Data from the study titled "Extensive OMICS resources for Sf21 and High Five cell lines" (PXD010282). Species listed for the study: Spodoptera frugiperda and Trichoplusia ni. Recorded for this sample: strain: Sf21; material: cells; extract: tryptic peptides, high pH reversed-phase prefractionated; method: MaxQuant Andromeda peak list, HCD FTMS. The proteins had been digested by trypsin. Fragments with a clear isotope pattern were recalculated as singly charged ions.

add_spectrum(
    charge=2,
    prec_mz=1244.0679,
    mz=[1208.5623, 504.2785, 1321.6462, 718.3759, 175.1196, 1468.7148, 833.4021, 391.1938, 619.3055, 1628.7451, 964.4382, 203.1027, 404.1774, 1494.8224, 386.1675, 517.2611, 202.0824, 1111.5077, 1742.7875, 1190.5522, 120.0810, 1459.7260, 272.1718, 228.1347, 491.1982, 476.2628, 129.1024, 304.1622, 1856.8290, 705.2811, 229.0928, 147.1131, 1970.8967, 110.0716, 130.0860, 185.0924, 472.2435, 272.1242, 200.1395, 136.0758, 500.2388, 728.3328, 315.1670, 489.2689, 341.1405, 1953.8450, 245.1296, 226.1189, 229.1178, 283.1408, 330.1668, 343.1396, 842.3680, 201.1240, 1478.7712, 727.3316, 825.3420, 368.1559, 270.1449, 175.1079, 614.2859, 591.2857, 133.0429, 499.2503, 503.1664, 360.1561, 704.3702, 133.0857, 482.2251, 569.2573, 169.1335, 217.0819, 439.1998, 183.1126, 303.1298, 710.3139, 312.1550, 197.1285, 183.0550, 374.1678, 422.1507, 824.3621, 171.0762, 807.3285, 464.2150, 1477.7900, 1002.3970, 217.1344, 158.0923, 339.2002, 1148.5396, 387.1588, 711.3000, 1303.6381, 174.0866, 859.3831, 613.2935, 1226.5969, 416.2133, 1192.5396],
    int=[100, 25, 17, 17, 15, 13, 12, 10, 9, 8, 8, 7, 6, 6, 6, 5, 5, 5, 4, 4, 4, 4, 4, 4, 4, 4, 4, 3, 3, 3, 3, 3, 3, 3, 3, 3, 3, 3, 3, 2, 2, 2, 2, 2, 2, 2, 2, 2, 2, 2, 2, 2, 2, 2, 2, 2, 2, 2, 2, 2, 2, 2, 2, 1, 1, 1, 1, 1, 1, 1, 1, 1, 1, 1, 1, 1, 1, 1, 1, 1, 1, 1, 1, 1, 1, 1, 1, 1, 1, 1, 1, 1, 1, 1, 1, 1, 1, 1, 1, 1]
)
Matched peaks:
120.0810,Imm-F
133.0429,Imm-C(cam)
158.0923,y_1-NH3
174.0866,int SN-CO
175.1079,a_2
175.1196,y_1
183.1126,int LS-H2O
185.0924,b_2-H2O
200.1395,int NI-CO
201.1240,int LS
202.0824,int SN
203.1027,b_2
217.0819,int SE
217.1344,int PF-CO
228.1347,int NI
229.0928,int NN
229.1178,int DL
245.1296,int PF
272.1242,b_3-H2O
303.1298,int TSN
304.1622,y_2
312.1550,int LSE-H2O
315.1670,int SNI
330.1668,int LSE
374.1678,y_3-NH3
386.1675,b_4-H2O
391.1938,y_3
404.1774,b_4
416.2133,int TSNI
422.1507,int NC(cam)F
489.2689,a_5
491.1982,int PFMD
499.2503,b_5-H2O
500.2388,b_5-NH3
503.1664,int NNNC(cam)
504.2785,y_4
517.2611,b_5
613.2935,b_6-H2O
619.3055,y_5
718.3759,y_6
727.3316,b_7-H2O
833.4021,y_7
842.3680,b_8-NH3
859.3831,b_8
964.4382,y_8
1002.3970,b_9-NH3
1111.5077,y_9
1190.5522,y_10-H2O
1208.5623,y_10
1303.6381,y_11-H2O
1321.6462,y_11
1468.7148,y_12
1628.7451,y_13
1742.7875,y_14
1856.8290,y_15
1953.8450,y_16-NH3
Rank 1: TTSNINNNC(cam)FLPFMDVDLSER (0.99)
Mods: carbamidomethylation on C9
Calculated monoisotopic mass: 2486.1206 Da
Error: +0.3 ppm
Matched intensity: 80%
Bonds covered: 18 of 20
Residues whose order the peaks leave open: S3-N4